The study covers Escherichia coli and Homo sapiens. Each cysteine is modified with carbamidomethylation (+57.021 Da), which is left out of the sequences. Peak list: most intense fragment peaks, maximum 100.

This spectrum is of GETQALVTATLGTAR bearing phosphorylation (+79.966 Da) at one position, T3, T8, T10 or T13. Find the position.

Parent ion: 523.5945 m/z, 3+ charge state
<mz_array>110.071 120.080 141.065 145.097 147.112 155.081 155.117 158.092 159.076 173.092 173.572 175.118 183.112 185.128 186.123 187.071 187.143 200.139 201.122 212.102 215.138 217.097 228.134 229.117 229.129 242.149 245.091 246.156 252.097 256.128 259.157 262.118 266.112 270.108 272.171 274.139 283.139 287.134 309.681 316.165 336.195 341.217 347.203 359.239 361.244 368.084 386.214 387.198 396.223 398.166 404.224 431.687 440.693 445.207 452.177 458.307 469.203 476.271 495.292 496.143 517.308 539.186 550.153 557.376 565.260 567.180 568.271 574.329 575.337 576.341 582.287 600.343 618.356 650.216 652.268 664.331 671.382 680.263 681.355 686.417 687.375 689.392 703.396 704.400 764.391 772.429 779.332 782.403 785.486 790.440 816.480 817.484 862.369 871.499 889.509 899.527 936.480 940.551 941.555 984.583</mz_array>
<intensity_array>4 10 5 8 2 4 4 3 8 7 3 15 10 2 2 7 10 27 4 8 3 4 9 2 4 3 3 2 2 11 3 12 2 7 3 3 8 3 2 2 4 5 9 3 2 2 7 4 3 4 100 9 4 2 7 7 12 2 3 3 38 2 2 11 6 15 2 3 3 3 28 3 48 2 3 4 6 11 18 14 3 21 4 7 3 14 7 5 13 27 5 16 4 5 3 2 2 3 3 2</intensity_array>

The location is T3: GET[Phospho]QALVTATLGTAR. Judged by b5 at 567.180, b6 at 680.263 and y8 at 790.440, the fit is to T3 and not to T8. The fragment evidence, y6 at 618.356, y7 at 689.392 and y8 at 790.440, agrees with T3 but not with T10. ion(s): y4 at 404.224, y5 at 517.308 and y6 at 618.356 | fits: T3 | does not fit: T13.

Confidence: 99%
Interpreted peaks: int(TA-CO) (145.10); int(TA-H2O) (155.08); y1-NH3 (158.09); a2 (159.08); int(TA) (173.09); y1 (175.12); int(VT-H2O) (183.11); int(AL) (185.13); b2 (187.07); int(TL-CO) (187.14); int(VT) (201.12); int(TL) (215.14); y2-NH3 (229.13); y2 (246.16); int(TAT-H2O) (256.13); y5(2+) (259.16); b3-H3PO4 (270.11); int(TAT) (274.14); y6(2+) (309.68); y7-H2O(2+) (336.20); y3 (347.20); b3 (368.08); y4-H2O (386.21); y4-NH3 (387.20); b4-H3PO4 (398.17); y4 (404.22); b5-H3PO4 (469.20); b4 (496.14); y5 (517.31); a5 (539.19); b5-NH3 (550.15); b5 (567.18); b6-H3PO4 (582.29); y6-H2O (600.34); y6 (618.36); a6 (652.27); y7-H2O (671.38); b6 (680.26); b7-H3PO4 (681.36); y7 (689.39); y8-H2O (772.43); b7 (779.33); b8-H3PO4 (782.40); y8 (790.44); b8-H2O (862.37); y9-H2O (871.50); y9 (889.51); y10-H2O (984.58)